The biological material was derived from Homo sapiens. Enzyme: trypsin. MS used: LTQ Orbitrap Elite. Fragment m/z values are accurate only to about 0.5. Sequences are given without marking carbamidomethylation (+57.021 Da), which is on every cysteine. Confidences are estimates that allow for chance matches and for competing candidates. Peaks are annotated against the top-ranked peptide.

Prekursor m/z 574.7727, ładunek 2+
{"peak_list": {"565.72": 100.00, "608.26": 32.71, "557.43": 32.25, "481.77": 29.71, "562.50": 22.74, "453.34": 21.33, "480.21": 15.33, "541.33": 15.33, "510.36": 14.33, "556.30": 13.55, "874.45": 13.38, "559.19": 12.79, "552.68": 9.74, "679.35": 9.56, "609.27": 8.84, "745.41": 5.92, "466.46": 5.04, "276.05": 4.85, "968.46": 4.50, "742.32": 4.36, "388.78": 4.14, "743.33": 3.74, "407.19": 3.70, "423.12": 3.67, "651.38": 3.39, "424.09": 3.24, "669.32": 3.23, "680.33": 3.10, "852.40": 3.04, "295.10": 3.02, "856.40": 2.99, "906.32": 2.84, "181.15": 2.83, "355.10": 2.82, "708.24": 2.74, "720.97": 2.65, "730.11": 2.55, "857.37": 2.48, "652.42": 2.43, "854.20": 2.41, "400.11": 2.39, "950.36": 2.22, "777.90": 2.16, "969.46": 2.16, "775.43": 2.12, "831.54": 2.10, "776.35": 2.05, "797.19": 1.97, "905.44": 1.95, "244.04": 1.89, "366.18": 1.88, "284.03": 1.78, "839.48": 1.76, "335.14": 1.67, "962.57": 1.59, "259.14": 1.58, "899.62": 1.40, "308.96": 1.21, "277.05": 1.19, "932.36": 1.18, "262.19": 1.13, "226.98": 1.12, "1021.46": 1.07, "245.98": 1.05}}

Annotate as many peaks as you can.
m/z 181.15: y1
m/z 295.10: y3
m/z 423.12: y5
m/z 480.21: y6
m/z 608.26: y8
m/z 679.35: y9
m/z 453.34: y11(2+)
m/z 481.77: y12(2+)
m/z 541.33: b6
m/z 669.32: b8
m/z 854.20: b11
m/z 968.46: b13
m/z 651.38: b8-18
m/z 708.24: b9-18
m/z 950.36: b13-18
m/z 565.72: precursor-18(2+)
m/z 609.27: y8 M+1
m/z 680.33: y9 M+1
m/z 969.46: b13 M+1

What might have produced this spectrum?
1. GEGPEAGAGGAGGR[+6.0201] | 99%